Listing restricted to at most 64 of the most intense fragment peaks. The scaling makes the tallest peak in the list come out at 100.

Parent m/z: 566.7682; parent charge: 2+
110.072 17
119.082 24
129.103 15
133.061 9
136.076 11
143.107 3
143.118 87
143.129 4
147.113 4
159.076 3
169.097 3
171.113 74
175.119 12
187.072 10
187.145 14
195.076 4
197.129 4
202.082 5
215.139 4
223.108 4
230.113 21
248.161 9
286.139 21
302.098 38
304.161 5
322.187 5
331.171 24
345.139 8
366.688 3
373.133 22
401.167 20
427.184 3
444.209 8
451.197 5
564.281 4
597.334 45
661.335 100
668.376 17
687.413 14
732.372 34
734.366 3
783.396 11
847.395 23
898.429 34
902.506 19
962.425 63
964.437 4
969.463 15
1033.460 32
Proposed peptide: VADDAPLM[Oxidation]ER, probability 0.99
Calculated mass: 1131.5230 Da; Precursor error: -1.0 ppm; Backbone bonds with an ion: 9 of 9; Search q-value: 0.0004; Order taken from the database: none
Ions assigned:
110.072 17 unknown
119.082 24 unknown
129.103 15 unknown
133.061 9 unknown
136.076 11 unknown
143.107 3 unknown
143.118 87 a2
143.129 4 unknown
147.113 4 unknown
159.076 3 internal AD-CO
169.097 3 internal AP
171.113 74 b2
175.119 12 y1
187.072 10 internal AD
187.145 14 unknown
195.076 4 unknown
197.129 4 unknown
202.082 5 unknown
215.139 4 unknown
223.108 4 unknown
230.113 21 unknown
248.161 9 unknown
286.139 21 b3
302.098 38 internal ADD
304.161 5 y2
322.187 5 unknown
331.171 24 y5 2+
345.139 8 unknown
366.688 3 y6 2+
373.133 22 internal ADDA
401.167 20 b4
427.184 3 unknown
444.209 8 unknown
451.197 5 y3
564.281 4 y4
597.334 45 y5-CH4SO
661.335 100 y5
668.376 17 y6-CH4SO
687.413 14 unknown
732.372 34 y6
734.366 3 unknown
783.396 11 y7-CH4SO
847.395 23 y7
898.429 34 y8-CH4SO
902.506 19 unknown
962.425 63 y8
964.437 4 unknown
969.463 15 y9-CH4SO
1033.460 32 y9

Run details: Protein cleavage by trypsin. Analysis was carried out on Q Exactive.